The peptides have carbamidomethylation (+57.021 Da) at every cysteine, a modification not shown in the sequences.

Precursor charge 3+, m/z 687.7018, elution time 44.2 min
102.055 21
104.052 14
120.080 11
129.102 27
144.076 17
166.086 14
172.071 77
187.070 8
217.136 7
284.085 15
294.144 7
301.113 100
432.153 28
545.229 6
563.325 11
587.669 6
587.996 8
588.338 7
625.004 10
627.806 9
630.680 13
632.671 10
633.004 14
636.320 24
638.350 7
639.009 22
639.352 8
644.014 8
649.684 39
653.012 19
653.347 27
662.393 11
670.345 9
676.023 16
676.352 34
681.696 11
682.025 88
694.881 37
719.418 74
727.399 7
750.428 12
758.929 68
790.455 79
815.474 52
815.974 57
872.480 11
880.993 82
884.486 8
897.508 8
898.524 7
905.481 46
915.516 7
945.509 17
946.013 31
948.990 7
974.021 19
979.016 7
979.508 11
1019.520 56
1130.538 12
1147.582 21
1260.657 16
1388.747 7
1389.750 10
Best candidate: NGEMIKKIQNDAGVRIQF
Estimated confidence: 99%
Modifications: none
Molecular formula: C89H149N27O27S
Theoretical neutral mass: 2060.0837 Da
Intensity explained: 81%
Bond coverage: 16 of 17
Neutral mass: 2060.084 Da
Labelled peaks: 102.06 immonium E, 104.05 immonium M, 120.08 immonium F, 144.08 a2, 166.09 y1, 172.07 b2, 187.07 internal GE, 284.09 b3-17, 294.14 y2, 301.11 b3, 432.15 b4, 545.23 b5, 563.33 y4, 627.81 b11-17^2, 630.68 y16^3, 636.32 b11^2, 649.68 y17^3, 662.39 y5, 681.70 precursor-18^3, 682.03 precursor-17^3, 694.88 y12^2, 719.42 y6, 750.43 y13-17^2, 758.93 y13^2, 790.46 y7, 815.47 y14^2, 815.97 y14^2 iso1, 872.48 y15-17^2, 880.99 y15^2, 884.49 b16^2, 905.48 y8, 945.51 y16^2, 946.01 y16^2 iso1, 974.02 y17^2, 1019.52 y9, 1130.54 y10-17, 1147.58 y10, 1260.66 y11, 1388.75 y12, 1389.75 y12 iso1

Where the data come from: Species: Homo sapiens. The peptide ions were fragmented by HCD.